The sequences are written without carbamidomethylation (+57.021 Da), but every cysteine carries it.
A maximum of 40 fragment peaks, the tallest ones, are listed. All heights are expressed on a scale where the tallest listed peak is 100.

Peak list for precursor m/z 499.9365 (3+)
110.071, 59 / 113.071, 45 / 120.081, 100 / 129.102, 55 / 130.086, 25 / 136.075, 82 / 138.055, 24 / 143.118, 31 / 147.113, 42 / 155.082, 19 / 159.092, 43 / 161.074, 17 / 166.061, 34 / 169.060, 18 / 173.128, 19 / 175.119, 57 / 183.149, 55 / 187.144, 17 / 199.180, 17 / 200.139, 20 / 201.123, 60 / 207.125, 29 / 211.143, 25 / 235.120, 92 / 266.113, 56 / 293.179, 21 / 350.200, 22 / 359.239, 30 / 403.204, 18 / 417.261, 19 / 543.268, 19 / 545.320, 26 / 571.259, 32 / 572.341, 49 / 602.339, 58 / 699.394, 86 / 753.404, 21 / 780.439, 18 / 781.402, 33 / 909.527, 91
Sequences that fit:
1) EGPAPHPLPGWLAR - 90%
Chemical formula: C70H104N20O17; Monoisotopic mass: 1496.7888 Da; Precursor error: -0.8 ppm; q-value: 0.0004; Neutral mass: 1496.788 Da; Order not shown by the fragments: E1-H6, P7-L8, L12-A13
Annotated peaks: {"H immonium": 110.071, "W immonium": 159.092, "b2-H2O": 169.060, "y1": 175.119, "b3-H2O": 266.113, "y6++": 350.200, "y3": 359.239, "y4": 545.320, "b6-H2O": 571.259, "y5": 602.339, "y6": 699.394, "b8-H2O": 781.402, "y8": 909.527}

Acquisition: Sample details: organism: human gut metagenome; material: feces. Cleaved with trypsin. Source instrument: Q Exactive HF.